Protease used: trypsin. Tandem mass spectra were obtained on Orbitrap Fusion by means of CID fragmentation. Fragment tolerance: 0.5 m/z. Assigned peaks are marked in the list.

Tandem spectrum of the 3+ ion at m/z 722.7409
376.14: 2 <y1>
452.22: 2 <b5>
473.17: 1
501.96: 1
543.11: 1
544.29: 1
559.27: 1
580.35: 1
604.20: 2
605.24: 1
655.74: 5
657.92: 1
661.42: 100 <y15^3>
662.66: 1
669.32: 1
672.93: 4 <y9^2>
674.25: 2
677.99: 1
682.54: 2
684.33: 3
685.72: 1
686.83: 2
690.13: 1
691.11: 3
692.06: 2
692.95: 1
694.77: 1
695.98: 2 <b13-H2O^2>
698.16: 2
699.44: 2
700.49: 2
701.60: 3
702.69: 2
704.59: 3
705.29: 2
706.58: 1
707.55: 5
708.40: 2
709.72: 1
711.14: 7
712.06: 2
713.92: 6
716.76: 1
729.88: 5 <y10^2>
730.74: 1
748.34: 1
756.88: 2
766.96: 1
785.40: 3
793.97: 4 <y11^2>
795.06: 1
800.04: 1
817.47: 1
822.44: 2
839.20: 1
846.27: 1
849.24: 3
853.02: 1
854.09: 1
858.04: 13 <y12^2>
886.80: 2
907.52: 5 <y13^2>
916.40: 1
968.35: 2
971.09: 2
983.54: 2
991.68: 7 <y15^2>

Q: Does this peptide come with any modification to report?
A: Reportable modification: yes; a TMT 6/10/11-plex tag on K17.

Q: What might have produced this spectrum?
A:
#1 ALPAVQQNNLDEDLIRK[TMT6plex] (prob. 0.99)